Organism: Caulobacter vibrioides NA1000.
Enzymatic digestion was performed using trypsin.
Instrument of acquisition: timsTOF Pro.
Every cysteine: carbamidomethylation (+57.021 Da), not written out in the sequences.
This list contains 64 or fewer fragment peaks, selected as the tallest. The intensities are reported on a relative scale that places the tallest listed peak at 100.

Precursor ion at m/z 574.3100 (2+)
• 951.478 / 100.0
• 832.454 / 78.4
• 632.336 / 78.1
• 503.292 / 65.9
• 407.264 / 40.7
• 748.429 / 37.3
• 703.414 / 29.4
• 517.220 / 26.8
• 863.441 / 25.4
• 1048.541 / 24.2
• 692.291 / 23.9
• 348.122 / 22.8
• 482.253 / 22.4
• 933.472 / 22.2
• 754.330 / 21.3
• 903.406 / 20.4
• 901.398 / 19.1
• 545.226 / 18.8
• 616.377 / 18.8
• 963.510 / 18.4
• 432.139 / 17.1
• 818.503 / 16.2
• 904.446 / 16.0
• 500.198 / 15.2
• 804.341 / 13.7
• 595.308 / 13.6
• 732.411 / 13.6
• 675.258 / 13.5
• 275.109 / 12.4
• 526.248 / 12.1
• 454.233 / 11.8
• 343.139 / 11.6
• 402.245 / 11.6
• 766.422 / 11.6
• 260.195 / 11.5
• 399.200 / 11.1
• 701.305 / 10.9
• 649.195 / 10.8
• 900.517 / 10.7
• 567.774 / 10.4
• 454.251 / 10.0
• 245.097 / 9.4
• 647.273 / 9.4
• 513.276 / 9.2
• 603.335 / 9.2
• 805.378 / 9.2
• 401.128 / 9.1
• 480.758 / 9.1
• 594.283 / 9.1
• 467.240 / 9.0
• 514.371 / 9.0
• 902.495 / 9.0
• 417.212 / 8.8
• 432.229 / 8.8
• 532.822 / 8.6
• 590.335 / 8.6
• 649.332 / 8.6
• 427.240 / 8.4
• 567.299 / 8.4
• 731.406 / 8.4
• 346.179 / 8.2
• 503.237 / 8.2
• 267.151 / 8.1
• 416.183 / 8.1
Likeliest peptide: ALMTVESLGAR [99%]
Monoisotopic mass: 1146.6067 Da
Precursor error: -1.1 ppm
Explained intensity: 25%
Cleavages seen: 5 of 10
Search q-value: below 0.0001
Species: Caulobacter vibrioides
Residues whose order the peaks leave open: A1-L2, S7-R11
Fragment annotation:
• 951.478 / 100.0 (n/a)
• 832.454 / 78.4 (y(8))
• 632.336 / 78.1 (y(6))
• 503.292 / 65.9 (y(5))
• 407.264 / 40.7 (n/a)
• 748.429 / 37.3 (n/a)
• 703.414 / 29.4 (n/a)
• 517.220 / 26.8 (n/a)
• 863.441 / 25.4 (n/a)
• 1048.541 / 24.2 (n/a)
• 692.291 / 23.9 (n/a)
• 348.122 / 22.8 (n/a)
• 482.253 / 22.4 (y(9)^2)
• 933.472 / 22.2 (n/a)
• 754.330 / 21.3 (n/a)
• 903.406 / 20.4 (n/a)
• 901.398 / 19.1 (n/a)
• 545.226 / 18.8 (n/a)
• 616.377 / 18.8 (n/a)
• 963.510 / 18.4 (y(9))
• 432.139 / 17.1 (n/a)
• 818.503 / 16.2 (n/a)
• 904.446 / 16.0 (n/a)
• 500.198 / 15.2 (n/a)
• 804.341 / 13.7 (n/a)
• 595.308 / 13.6 (n/a)
• 732.411 / 13.6 (n/a)
• 675.258 / 13.5 (n/a)
• 275.109 / 12.4 (n/a)
• 526.248 / 12.1 (n/a)
• 454.233 / 11.8 (n/a)
• 343.139 / 11.6 (n/a)
• 402.245 / 11.6 (n/a)
• 766.422 / 11.6 (n/a)
• 260.195 / 11.5 (n/a)
• 399.200 / 11.1 (b(4)-H2O)
• 701.305 / 10.9 (n/a)
• 649.195 / 10.8 (n/a)
• 900.517 / 10.7 (n/a)
• 567.774 / 10.4 (n/a)
• 454.251 / 10.0 (n/a)
• 245.097 / 9.4 (n/a)
• 647.273 / 9.4 (n/a)
• 513.276 / 9.2 (n/a)
• 603.335 / 9.2 (n/a)
• 805.378 / 9.2 (n/a)
• 401.128 / 9.1 (n/a)
• 480.758 / 9.1 (n/a)
• 594.283 / 9.1 (n/a)
• 467.240 / 9.0 (n/a)
• 514.371 / 9.0 (n/a)
• 902.495 / 9.0 (n/a)
• 417.212 / 8.8 (b(4))
• 432.229 / 8.8 (n/a)
• 532.822 / 8.6 (n/a)
• 590.335 / 8.6 (n/a)
• 649.332 / 8.6 (n/a)
• 427.240 / 8.4 (n/a)
• 567.299 / 8.4 (n/a)
• 731.406 / 8.4 (y(7))
• 346.179 / 8.2 (internal LMT)
• 503.237 / 8.2 (n/a)
• 267.151 / 8.1 (n/a)
• 416.183 / 8.1 (n/a)